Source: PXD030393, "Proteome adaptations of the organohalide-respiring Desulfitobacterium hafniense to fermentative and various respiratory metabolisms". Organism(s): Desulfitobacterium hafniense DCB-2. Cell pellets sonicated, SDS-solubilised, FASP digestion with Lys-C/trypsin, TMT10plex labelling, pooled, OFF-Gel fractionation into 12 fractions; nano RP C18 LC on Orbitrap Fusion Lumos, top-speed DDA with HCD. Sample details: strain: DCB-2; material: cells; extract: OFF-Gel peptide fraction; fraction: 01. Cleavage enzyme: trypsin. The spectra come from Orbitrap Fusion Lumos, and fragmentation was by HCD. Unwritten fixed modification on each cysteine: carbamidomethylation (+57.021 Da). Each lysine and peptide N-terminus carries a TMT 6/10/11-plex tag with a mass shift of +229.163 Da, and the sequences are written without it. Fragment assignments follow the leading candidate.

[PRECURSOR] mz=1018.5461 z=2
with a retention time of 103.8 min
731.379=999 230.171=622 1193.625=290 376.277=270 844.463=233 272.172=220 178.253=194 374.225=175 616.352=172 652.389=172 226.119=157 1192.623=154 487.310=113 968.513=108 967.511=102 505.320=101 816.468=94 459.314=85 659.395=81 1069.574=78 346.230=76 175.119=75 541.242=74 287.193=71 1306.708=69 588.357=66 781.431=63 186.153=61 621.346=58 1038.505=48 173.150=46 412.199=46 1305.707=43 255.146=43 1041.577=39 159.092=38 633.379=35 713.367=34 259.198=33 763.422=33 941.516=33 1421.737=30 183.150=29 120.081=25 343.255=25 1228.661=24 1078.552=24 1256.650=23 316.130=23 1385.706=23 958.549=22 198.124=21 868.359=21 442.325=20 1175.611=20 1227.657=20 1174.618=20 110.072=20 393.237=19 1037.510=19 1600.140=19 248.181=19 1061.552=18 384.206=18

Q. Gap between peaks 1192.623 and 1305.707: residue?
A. The interval measures 113.084 and matches leucine or isoleucine (L/I), residue mass 113.084.

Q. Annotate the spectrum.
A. [(120.08, "immonium F"), (159.09, "immonium W"), (198.12, "internal PQ-CO"), (226.12, "internal PQ"), (230.17, "cleaved tag"), (259.20, "a1"), (287.19, "b1"), (316.13, "internal WE"), (346.23, "a2"), (374.23, "b2"), (376.28, "y1"), (412.20, "internal PQW"), (459.31, "a3"), (487.31, "b3"), (505.32, "y2"), (541.24, "internal PQWE"), (588.36, "a4"), (616.35, "b4"), (652.39, "y3"), (713.37, "b5-H2O"), (731.38, "b5"), (763.42, "y4-H2O"), (781.43, "y4"), (816.47, "a6"), (844.46, "b6"), (941.52, "b7"), (967.51, "y5"), (968.51, "y5 13C"), (1041.58, "a8"), (1069.57, "b8"), (1078.55, "y6-NH3"), (1174.62, "y7-H2O"), (1175.61, "y7-H2O 13C"), (1192.62, "y7"), (1305.71, "y8"), (1306.71, "y8 13C")]

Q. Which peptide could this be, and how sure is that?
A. GSLEDLPQWEFEK, almost certain

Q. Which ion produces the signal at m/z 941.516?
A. For m/z 941.516, the assignment is b7: the first 7 residues (GSLEDLP), charge 1+.

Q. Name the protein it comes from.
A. Hydrogenase, Fe-only (Dhaf_2037, B8FRF9), residues 527 to 539.